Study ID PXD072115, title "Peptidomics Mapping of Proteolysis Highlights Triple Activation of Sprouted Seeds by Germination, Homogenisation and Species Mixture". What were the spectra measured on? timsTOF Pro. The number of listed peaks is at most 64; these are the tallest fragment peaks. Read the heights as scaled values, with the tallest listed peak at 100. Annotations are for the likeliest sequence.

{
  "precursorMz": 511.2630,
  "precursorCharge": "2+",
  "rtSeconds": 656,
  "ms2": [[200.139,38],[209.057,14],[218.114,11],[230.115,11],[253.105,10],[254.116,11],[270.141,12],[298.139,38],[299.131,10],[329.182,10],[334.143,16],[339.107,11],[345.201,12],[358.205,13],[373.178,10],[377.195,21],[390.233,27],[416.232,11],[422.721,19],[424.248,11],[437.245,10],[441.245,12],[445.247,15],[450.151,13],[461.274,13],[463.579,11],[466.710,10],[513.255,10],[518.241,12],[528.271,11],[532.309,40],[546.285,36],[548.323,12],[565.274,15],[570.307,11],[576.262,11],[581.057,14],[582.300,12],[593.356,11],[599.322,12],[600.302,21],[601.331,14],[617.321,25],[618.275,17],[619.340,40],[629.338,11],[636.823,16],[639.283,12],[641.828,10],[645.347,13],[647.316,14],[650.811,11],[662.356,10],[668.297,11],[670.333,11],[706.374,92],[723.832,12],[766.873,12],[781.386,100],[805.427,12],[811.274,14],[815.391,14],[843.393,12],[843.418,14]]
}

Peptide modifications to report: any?
No, there is none to report.

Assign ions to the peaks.
230.12 (internal-SAA), 298.14 (b3-H2O), 358.21 (internal-SAAK), 390.23 (y4), 461.27 (y5), 532.31 (y6), 601.33 (y7-H2O), 619.34 (y7), 706.37 (y8), 805.43 (y9), 843.42 (b9-H2O)

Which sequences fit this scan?
DTVSSAAKTAA
Estimated probability: 99%
Runners-up: -

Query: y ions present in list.
y4, y5, y6, y7, y8 and y9.

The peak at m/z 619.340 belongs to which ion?
The signal at m/z 619.340 corresponds to y7, namely the last 7 residues (SAAKTAA), charge 1+.